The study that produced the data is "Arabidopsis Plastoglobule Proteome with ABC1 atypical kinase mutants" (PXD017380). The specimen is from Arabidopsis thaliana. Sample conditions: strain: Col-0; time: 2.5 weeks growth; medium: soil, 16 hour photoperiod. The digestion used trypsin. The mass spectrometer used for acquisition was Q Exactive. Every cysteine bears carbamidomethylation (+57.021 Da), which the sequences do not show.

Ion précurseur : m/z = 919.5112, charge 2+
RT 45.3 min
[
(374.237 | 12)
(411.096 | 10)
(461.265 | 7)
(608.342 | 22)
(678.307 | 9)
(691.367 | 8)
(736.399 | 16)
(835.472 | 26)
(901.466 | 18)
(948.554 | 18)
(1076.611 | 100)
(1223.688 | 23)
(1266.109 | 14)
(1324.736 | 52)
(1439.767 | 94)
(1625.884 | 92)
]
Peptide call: VISVDTFGAIVQFSGGLK [confident]
PTMs: none; Formula: C85H136N20O25; Monoisotopic mass: 1836.9985 Da; Intensity explained: 89%; Cleavages seen: 11 of 17; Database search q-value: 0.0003; Neutral mass: 1837.008 Da
Annotated peaks: 1076.611: y11, 1439.767: y14, 1625.884: y16, 1324.736: y13, 835.472: y8, 1223.688: y12, 608.342: y6, 948.554: y9, 736.399: y7, 374.237: y4, 461.265: y5